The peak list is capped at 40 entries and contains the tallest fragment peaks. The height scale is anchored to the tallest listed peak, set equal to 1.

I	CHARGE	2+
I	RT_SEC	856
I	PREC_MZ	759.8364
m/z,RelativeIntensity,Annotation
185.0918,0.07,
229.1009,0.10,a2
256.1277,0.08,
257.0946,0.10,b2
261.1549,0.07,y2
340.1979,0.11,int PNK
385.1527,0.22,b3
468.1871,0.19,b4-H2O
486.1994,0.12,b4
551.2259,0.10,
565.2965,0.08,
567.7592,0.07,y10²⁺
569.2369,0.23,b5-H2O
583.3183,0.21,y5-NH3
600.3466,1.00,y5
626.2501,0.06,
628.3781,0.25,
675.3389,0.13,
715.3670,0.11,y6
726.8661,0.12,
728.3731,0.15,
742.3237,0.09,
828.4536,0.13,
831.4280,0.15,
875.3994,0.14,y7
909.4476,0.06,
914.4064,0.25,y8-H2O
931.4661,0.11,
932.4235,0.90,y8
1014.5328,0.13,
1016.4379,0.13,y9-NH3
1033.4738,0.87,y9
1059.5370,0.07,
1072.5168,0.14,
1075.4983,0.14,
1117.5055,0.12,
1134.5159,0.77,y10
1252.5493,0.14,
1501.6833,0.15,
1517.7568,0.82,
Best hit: C(pyrocam)LQTTGC(cam)DPNKNK [likely]
Neutral mass: 1517.658 Da

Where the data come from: Biological source: Chlamydomonas reinhardtii. Experimental condition: material: cells, membrane-enriched pellet; treatment: control (UV-B blocked); time: 16 h; medium: High Salt Medium. Proteolysis: trypsin. The measurements were made on Q Exactive HF.